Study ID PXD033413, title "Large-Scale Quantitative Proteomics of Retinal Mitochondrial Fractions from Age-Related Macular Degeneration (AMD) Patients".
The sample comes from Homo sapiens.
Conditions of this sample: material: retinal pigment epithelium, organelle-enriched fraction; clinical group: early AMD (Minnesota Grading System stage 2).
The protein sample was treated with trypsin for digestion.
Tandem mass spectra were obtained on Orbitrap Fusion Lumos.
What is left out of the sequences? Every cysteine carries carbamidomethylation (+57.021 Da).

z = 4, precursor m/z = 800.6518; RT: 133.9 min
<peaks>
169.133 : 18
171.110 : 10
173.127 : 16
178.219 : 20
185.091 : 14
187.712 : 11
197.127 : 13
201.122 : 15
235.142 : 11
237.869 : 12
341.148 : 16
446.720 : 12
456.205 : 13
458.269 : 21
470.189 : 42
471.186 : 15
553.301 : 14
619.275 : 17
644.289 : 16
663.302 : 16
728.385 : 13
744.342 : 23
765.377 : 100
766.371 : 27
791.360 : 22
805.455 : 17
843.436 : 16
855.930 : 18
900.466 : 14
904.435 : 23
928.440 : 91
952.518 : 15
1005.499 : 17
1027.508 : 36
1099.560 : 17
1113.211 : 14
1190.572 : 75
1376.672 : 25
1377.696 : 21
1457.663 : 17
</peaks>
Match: DPQEPIMKEEIFGPVLSVYVYPDDKYK
Confidence: fairly confident, 90%
Modifications: none
Calculated monoisotopic mass: 3198.5835 Da
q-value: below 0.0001
Protein: Delta-1-pyrroline-5-carboxylate dehydrogenase, mitochondrial (ALDH4A1, P30038)
Precursor neutral mass: 3198.578 Da
What each peak is: 169.133 [internal-PV-CO] | 173.127 [internal-LS-CO] | 185.091 [a2+] | 197.127 [internal-PV] | 201.122 [internal-LS] | 341.148 [b3+] | 456.205 [y7-NH3++] | 470.189 [b4+] | 553.301 [y4+] | 619.275 [internal-PDDKY] | 663.302 [b6-NH3+] | 765.377 [y6+] | 843.436 [y14++] | 855.930 [b15++] | 928.440 [y7+] | 1027.508 [y8+] | 1190.572 [y9+] | 1376.672 [y11+]